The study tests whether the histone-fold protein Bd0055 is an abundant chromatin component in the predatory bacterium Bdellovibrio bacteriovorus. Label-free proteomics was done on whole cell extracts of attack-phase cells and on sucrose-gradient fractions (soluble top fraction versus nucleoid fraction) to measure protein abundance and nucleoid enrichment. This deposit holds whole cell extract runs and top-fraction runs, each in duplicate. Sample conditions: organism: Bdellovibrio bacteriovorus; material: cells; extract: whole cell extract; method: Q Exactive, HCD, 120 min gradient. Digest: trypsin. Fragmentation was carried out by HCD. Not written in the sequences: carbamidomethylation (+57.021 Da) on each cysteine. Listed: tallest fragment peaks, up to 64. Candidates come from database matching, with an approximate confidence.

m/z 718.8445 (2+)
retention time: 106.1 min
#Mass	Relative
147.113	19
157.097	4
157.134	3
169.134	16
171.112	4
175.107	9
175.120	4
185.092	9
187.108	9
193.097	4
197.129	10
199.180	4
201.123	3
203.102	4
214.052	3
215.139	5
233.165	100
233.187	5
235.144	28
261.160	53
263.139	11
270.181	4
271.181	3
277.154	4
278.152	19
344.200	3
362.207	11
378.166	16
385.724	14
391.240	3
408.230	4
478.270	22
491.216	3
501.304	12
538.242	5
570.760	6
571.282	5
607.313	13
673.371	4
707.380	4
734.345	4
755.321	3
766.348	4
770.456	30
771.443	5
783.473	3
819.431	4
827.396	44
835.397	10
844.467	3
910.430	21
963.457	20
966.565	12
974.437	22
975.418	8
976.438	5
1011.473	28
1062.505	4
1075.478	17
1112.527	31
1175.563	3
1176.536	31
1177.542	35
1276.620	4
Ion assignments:
- y(1), 147.113
- y(2), 278.152
- y(3), 391.240
- y(4), 478.270
- y(5), 607.313
- y(7), 827.396
- y(8), 974.437
- y(9), 1075.478
- y(9)^2, 538.242
- y(10), 1176.536
- b(2), 261.160
- b(3), 362.207
- y(8)-64, 910.430
- y(10)-64, 1112.527
- b(3)-18, 344.200
- a(2), 233.165
- int. TT-28, 175.107
- int. TT-18, 185.092
- int. LT-18, 197.129
- int. SL, 201.123
- int. TT, 203.102
- int. LT, 215.139
- y(10) isotope, 1177.542
Best candidate: FLTTM[+15.9949]GYESLMK (almost certain, 99%)
Modifications: oxidation on M5
Formula: C64H101N13O20S2
Precursor mass error: +1.2 ppm
Intensity explained: 60%
Bond coverage: 9 of 11
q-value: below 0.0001
Protein: Porin (B9G79_16185, A0A1Z3NC22)
Protein positions: 117-128
Organism: Bdellovibrio bacteriovorus
Measured neutral mass: 1435.674 Da
Residues the ladder does not order: F1-L2, G6-Y7